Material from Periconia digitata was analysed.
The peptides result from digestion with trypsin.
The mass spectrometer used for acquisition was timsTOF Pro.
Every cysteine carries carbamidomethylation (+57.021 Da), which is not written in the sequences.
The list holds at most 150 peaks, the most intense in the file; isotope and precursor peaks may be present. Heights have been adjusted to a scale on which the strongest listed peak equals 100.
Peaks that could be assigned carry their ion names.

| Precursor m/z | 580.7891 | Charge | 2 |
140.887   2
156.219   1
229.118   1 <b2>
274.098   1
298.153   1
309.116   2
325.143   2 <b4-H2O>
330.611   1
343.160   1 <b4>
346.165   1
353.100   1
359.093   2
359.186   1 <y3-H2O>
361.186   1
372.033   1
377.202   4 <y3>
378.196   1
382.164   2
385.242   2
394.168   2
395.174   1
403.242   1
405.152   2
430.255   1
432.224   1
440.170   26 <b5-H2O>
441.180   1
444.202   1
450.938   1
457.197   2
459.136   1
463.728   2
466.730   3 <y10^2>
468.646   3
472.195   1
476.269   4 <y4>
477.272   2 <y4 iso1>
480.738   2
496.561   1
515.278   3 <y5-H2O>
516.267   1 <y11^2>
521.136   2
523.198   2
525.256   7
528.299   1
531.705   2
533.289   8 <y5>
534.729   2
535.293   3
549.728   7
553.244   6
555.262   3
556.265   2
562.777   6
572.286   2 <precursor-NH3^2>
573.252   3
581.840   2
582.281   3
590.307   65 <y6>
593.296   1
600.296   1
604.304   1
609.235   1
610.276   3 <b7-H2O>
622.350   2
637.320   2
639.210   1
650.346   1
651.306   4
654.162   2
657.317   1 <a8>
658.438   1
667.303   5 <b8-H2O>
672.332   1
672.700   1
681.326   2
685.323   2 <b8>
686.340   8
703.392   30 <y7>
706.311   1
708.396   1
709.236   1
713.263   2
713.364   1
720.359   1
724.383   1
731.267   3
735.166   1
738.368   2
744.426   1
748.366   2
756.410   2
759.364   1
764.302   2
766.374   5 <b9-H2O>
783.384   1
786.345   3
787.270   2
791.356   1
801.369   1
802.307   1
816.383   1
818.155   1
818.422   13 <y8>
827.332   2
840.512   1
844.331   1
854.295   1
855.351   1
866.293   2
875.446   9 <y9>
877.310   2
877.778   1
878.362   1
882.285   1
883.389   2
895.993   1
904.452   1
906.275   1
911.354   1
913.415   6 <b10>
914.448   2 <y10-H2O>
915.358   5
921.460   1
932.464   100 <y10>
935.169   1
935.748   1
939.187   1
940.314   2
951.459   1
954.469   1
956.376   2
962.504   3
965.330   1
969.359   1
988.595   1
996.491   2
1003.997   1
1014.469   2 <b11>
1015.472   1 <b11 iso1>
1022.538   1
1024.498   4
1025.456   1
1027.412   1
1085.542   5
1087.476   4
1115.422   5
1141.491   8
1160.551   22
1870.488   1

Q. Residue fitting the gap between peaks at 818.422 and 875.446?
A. Peak-to-peak difference 57.024; matches glycine (G), residue mass 57.021.

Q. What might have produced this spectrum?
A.
1. EVGGDLGGVETK (confidence 99%)

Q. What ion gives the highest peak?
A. m/z 932.464 is y10: the last 10 residues (GGDLGGVETK), charge 1+.

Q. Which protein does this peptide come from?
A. WD40 repeat-like protein (PDIGIT_LOCUS4540, A0A9W4UAS0), residues 679 to 690.